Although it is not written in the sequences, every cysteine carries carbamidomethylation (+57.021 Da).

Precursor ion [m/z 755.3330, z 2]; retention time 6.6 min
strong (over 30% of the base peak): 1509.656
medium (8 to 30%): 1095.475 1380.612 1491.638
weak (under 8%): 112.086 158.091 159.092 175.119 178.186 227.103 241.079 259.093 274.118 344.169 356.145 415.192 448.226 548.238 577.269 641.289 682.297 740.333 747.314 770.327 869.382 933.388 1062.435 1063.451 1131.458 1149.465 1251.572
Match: EERPEEYESWR (99%)
Chemical formula: C65H92N18O24
Calculated monoisotopic mass: 1508.6532 Da
Precursor mass error: -1.2 ppm
Backbone bonds with an ion: 9 of 10
Stretches of unproven order: P4-E5
Fragment matches: 1509.656 precursor; 1380.612 y(10); 1095.475 y(8); 175.119 y(1); 1251.572 y(9); 448.226 y(3); 159.092 immonium W; 415.192 b(3); 740.333 y(5); 1062.435 b(8); 1149.465 b(9); 869.382 y(6); 548.238 y(8)^2; 933.388 b(7); 770.327 b(6); 112.086 immonium R-NH3; 641.289 b(5); 356.145 internal PEE; 1131.458 b(9)-H2O; 682.297 y(10)-NH3^2; 344.169 y(2)-NH3; 241.079 b(2)-H2O; 158.091 y(1)-NH3; 577.269 y(4); 259.093 b(2)

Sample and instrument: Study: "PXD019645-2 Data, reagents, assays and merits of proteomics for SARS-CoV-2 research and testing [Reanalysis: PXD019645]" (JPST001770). Cleaved with trypsin. MS instrument: Orbitrap Fusion Lumos.